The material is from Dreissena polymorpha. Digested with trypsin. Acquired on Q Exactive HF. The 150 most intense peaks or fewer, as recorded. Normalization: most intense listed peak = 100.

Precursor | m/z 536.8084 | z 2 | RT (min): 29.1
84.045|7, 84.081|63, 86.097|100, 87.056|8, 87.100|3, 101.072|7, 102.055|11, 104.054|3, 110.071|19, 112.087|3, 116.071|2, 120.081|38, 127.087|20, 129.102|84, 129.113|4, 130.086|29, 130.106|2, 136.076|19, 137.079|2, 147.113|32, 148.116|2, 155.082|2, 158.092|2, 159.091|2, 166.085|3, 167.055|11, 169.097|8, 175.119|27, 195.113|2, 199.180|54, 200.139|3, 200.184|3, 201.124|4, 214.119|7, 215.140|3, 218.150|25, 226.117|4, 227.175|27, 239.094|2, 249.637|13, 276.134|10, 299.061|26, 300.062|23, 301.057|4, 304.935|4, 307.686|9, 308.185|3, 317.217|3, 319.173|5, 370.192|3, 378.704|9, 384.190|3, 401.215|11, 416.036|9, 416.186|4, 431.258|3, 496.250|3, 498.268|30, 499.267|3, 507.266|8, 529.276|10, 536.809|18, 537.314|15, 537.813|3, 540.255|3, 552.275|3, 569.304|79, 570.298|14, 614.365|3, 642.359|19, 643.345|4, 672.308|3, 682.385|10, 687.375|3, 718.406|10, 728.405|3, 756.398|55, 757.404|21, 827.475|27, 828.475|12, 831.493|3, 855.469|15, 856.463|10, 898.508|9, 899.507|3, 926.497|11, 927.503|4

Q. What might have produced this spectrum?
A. SGRDLINVAK (secure, 99%)

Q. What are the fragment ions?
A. 86.10 = imm L/I, 129.10 = y1-H2O, 84.08 = imm K-NH3, 756.40 = b7, 147.11 = y1, 130.09 = y1-NH3, 827.48 = a8, 218.15 = y2, 757.40 = b7 M+1, 642.36 = b6, 536.81 = precursor++, 855.47 = b8, 537.31 = precursor++ M+1, 828.48 = a8 M+1, 926.50 = b9, 529.28 = b5, 898.51 = a9, 378.70 = b7++, 87.06 = imm N, 927.50 = b9 M+1, 416.19 = b4, 201.12 = y2-NH3, 129.11 = imm R, 200.14 = y2-H2O, 728.41 = a7, 537.81 = precursor++ M+2, 112.09 = imm R-NH3, 370.19 = b7-NH3++, 899.51 = a9 M+1, 431.26 = y4, 614.37 = a6, 87.10 = imm L/I M+1, 317.22 = y3, 148.12 = y1 M+1, 130.11 = y1-H2O M+1